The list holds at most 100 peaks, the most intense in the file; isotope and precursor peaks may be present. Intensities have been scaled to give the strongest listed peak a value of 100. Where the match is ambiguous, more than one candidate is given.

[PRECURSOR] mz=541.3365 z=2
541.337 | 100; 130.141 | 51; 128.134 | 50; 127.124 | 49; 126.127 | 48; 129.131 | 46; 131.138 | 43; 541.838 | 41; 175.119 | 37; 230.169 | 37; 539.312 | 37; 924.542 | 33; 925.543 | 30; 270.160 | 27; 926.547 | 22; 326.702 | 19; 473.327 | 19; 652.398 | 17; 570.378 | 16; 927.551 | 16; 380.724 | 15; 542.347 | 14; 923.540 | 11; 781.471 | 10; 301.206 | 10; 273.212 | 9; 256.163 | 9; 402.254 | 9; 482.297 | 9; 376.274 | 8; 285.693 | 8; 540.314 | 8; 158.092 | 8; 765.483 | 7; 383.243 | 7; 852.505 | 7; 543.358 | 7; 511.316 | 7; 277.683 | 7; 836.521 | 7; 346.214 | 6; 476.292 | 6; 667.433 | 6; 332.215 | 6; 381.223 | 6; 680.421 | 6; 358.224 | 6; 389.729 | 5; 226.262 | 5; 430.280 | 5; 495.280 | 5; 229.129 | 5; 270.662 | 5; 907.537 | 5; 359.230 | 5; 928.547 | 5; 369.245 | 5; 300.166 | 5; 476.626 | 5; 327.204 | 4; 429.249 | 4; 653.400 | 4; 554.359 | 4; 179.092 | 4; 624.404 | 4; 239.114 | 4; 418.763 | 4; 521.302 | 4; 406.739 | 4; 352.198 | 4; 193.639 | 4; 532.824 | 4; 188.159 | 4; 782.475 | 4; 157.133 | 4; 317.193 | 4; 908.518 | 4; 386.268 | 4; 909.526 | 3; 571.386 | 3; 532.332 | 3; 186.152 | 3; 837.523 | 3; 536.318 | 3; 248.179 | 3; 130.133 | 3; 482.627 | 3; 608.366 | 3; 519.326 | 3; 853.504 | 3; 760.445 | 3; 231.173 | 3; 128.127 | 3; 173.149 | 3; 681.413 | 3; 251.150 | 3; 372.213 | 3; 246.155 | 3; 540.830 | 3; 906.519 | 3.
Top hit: (+229.16)-ATHLIAAR (prob. 99%)
Modifications: a TMT 6/10/11-plex tag on the N-terminus; Elemental formula: C45[13C]4H85N14[15N]O12; Mass error: -2.1 ppm; Explained intensity: 65%; Bonds covered: 7 of 7; Protein match: RNA polymerase II subunit A C-terminal domain phosphatase (CTDP1, Q9Y5B0); Taxon: Homo sapiens; Neutral mass: 1080.658 Da; Order not fixed by the main ion series: none
Assignments:
* 175.119 = y1
* 246.155 = y2
* 317.193 = y3
* 430.280 = y4
* 543.358 = y5
* 680.421 = y6
* 781.471 = y7
* 301.206 = b1
* 402.254 = b2
* 539.312 = b3
* 652.398 = b4
* 326.702 = b4++
* 765.483 = b5
* 383.243 = b5++
* 836.521 = b6
* 418.763 = b6++
* 158.092 = y1-NH3
* 229.129 = y2-NH3
* 300.166 = y3-NH3
* 521.302 = b3-H2O
* 273.212 = a1
* 511.316 = a3
* 624.404 = a4
* 532.332 = precursor-H2O++
* 532.824 = precursor-NH3++
* 541.337 = precursor++
* 256.163 = IAA internal
* 352.198 = THL internal
* 230.169 = tag ion
* 126.127 = reporter ion
* 127.124 = reporter ion
* 128.127 = reporter ion
* 128.134 = reporter ion
* 129.131 = reporter ion
* 130.133 = reporter ion
* 130.141 = reporter ion
* 131.138 = reporter ion
* 231.173 = tag ion iso1
* 327.204 = b4++ iso1
* 540.314 = b3 iso1
* 541.838 = precursor++ iso1
* 653.400 = b4 iso1
* 782.475 = y7 iso1
* 837.523 = b6 iso1

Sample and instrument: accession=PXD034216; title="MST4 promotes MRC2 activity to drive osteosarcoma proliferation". The sample was prepared from Homo sapiens. Recorded for this sample: strain: SaOS-2; material: osteosarcoma cells; tmt mix: MST4 overexpression and empty vector control, three replicates each. Peptides were produced with trypsin as the protease. Spectra were acquired by HCD fragmentation; the instrument was Orbitrap Fusion.